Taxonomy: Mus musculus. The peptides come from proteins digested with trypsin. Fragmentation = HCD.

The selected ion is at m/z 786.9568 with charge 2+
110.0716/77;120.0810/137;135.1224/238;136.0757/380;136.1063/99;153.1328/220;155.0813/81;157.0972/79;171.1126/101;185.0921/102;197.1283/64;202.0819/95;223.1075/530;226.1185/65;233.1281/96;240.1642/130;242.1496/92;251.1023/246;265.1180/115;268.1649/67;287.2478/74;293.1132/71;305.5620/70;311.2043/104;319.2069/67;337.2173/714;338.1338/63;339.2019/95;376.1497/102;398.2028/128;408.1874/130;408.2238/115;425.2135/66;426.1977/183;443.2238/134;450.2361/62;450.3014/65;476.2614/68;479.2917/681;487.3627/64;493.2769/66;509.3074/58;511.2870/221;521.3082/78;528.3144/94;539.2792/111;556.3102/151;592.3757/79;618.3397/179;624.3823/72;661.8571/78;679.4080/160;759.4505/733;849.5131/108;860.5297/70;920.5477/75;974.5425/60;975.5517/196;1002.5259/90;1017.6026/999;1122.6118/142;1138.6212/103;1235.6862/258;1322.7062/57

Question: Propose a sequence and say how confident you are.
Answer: LGASNLPAGISLPASAK(+6.02)
Posterior probability: 99%

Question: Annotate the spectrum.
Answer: y1-H2O 135.1224; y1-NH3 136.1063; y1 153.1328; b2 171.1126; internal PAG 226.1185; b3 242.1496; y3 311.2043; internal LPAG 339.2019; b5-H2O 425.2135; b5-NH3 426.1977; b5 443.2238; y5 479.2917; y11++ 509.3074; a6 528.3144; b6-NH3 539.2792; b6 556.3102; y6 592.3757; y7 679.4080; y9 849.5131; y10 920.5477; y11 1017.6026

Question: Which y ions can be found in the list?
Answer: y1, y3, y5, y6, y7, y9, y10 and y11.

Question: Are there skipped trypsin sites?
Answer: None.

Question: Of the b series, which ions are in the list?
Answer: b2, b3, b5 and b6.